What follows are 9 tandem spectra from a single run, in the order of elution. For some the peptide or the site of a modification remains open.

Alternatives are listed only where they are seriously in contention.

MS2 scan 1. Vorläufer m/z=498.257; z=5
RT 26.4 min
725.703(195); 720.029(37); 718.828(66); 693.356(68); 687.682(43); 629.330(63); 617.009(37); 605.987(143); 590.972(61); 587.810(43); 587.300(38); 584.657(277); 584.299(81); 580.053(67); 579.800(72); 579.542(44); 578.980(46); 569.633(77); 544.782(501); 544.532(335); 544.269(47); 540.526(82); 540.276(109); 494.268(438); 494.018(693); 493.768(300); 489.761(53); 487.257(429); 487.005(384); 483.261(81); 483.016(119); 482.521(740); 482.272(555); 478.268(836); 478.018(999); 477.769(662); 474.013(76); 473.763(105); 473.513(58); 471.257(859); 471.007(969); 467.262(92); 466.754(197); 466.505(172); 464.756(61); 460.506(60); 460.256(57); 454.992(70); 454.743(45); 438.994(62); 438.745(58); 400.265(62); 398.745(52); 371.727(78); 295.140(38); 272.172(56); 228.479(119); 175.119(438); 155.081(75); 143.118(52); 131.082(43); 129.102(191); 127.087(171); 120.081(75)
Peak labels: no assignments
Match: unknown

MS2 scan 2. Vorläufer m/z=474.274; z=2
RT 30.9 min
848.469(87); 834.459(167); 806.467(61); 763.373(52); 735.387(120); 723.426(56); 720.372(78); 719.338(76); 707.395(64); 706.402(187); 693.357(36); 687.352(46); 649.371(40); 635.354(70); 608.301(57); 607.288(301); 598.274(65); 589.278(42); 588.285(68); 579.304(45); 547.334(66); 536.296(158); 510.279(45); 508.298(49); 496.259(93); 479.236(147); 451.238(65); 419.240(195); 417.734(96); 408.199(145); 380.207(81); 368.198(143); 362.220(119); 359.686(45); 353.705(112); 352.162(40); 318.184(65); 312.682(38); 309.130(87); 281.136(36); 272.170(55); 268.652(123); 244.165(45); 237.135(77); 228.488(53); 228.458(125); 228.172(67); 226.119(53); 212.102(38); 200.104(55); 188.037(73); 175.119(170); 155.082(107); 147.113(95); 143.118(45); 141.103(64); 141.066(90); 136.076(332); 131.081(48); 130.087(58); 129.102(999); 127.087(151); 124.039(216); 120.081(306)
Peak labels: no assignments
Match: unassigned

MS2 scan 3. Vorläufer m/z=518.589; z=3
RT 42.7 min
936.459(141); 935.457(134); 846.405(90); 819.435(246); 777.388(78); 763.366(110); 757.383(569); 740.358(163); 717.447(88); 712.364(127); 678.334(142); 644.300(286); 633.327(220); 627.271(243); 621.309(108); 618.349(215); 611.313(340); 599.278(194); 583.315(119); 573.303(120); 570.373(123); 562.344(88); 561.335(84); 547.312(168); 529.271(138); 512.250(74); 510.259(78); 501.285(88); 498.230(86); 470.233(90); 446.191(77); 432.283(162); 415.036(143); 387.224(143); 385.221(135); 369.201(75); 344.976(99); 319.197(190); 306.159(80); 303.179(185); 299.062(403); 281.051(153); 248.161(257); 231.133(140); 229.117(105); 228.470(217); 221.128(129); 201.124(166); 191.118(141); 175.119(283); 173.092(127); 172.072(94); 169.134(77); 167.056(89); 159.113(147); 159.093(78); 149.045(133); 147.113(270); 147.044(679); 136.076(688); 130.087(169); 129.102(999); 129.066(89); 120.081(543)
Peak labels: no assignments
Match: none found

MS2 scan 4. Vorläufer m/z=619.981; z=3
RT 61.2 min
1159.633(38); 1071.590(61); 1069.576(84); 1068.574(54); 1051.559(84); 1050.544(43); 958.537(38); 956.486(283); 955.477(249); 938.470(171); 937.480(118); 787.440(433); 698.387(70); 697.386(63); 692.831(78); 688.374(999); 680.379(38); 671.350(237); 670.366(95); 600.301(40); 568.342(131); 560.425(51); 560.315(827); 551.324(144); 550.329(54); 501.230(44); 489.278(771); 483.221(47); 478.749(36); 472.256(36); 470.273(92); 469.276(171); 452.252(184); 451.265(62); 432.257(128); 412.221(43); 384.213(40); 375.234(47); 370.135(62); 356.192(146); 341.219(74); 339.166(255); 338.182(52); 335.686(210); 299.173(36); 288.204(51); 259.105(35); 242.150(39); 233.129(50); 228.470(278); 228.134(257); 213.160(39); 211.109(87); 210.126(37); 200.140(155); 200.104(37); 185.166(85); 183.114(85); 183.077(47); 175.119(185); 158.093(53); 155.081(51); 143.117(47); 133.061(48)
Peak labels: no assignments
Match: no reliable match

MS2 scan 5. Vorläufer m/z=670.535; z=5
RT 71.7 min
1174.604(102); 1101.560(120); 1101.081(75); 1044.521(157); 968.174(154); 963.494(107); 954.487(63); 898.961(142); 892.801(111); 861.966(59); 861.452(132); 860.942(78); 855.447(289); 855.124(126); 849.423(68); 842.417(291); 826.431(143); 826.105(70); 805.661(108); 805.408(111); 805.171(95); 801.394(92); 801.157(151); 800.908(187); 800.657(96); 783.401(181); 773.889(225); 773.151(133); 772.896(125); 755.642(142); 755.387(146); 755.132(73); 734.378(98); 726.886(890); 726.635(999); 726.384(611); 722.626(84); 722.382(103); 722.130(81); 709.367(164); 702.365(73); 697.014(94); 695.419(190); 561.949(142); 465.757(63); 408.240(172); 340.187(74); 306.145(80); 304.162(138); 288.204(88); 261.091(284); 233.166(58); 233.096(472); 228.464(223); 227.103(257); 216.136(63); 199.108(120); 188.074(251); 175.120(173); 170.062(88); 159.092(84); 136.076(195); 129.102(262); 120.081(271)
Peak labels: no assignments
Match: no confident match

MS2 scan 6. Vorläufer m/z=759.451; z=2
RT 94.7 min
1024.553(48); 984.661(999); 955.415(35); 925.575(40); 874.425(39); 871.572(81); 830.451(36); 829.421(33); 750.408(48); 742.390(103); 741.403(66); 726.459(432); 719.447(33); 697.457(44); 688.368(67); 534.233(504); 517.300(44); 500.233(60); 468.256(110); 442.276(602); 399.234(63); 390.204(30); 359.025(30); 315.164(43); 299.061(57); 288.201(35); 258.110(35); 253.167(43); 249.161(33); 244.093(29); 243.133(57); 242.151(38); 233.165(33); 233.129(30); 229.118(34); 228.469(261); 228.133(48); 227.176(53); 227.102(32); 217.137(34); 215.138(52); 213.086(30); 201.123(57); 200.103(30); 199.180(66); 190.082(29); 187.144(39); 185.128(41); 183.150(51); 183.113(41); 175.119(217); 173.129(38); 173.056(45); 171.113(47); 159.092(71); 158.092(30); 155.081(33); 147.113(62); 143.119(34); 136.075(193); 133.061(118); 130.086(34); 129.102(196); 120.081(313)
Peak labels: no assignments
Match: no reliable match

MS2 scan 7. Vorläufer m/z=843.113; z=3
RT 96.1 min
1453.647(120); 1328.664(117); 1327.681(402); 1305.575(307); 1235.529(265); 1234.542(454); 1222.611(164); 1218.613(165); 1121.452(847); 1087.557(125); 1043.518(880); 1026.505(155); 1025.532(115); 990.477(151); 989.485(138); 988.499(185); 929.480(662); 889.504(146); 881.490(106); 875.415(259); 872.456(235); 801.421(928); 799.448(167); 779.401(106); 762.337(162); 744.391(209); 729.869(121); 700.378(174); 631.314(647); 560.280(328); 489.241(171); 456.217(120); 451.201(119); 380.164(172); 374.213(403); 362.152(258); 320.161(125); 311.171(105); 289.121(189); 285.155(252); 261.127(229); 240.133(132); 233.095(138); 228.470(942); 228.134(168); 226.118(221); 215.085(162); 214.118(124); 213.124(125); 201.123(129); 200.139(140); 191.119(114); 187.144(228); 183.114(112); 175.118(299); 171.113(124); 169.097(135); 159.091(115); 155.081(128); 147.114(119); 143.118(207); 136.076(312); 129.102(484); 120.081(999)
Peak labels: no assignments
Match: unidentified

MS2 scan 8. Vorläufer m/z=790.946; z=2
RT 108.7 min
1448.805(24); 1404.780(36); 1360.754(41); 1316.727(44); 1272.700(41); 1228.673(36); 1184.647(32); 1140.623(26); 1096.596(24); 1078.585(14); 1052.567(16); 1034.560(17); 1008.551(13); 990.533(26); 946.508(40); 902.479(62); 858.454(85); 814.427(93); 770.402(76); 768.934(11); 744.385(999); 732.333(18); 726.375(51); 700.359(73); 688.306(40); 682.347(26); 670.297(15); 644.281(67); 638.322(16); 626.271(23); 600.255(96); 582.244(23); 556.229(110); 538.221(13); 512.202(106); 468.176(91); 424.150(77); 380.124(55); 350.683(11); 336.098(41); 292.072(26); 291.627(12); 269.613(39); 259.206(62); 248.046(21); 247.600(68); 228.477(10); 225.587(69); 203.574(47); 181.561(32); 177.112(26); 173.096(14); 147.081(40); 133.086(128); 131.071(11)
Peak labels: no assignments
Match: not identified

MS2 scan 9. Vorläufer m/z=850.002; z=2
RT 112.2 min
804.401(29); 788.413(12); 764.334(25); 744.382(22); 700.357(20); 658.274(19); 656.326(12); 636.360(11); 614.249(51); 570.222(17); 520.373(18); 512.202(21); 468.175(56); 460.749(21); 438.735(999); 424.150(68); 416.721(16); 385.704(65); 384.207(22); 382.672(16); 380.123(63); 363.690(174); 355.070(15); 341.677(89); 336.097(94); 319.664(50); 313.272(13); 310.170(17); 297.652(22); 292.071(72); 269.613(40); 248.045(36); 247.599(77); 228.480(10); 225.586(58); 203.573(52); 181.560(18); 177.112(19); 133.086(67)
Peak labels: no assignments
Match: unassigned

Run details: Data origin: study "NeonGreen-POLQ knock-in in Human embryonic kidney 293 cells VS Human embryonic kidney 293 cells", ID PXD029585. The sample was prepared from Homo sapiens. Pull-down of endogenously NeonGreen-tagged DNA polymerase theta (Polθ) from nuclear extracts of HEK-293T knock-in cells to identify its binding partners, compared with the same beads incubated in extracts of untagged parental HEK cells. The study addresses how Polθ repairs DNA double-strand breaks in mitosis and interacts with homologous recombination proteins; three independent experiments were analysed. Enzymatic digestion was performed using trypsin. The mass spectrometer used was Orbitrap Exploris 480, with HCD as the fragmentation method.